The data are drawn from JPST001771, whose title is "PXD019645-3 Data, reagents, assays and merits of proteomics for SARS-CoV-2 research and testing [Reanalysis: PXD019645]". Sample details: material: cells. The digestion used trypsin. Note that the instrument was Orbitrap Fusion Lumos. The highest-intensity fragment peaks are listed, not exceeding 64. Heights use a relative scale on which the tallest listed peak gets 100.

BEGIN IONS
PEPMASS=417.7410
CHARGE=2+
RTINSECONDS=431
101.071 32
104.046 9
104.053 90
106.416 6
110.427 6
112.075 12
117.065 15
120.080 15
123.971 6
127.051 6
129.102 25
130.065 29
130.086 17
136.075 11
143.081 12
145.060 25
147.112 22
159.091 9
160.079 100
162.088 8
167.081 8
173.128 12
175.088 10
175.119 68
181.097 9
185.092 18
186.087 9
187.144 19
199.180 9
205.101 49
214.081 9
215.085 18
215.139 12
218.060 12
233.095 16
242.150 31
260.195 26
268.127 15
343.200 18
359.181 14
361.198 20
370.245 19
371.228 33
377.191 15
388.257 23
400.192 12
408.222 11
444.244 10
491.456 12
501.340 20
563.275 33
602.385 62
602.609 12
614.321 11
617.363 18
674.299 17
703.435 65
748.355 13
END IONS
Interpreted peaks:
y1 147.112
y2 260.195
y3 388.257
y4 501.340
y5 602.385
y6 703.435
b2 233.095
y1-H2O 129.102
y1-NH3 130.086
y3-H2O 370.245
y3-NH3 371.228
b2-H2O 215.085
a2 205.101
int TLQ 343.200
int TTLQ 444.244
immonium Q 101.071
immonium M 104.053
Top candidate: MTTLQLK 99%
Modified residues: none; Formula: C36H67N9O11S; Calculated monoisotopic mass: 833.4681 Da; Backbone bonds with an ion: 6 of 6; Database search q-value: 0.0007; Neutral mass: 833.467 Da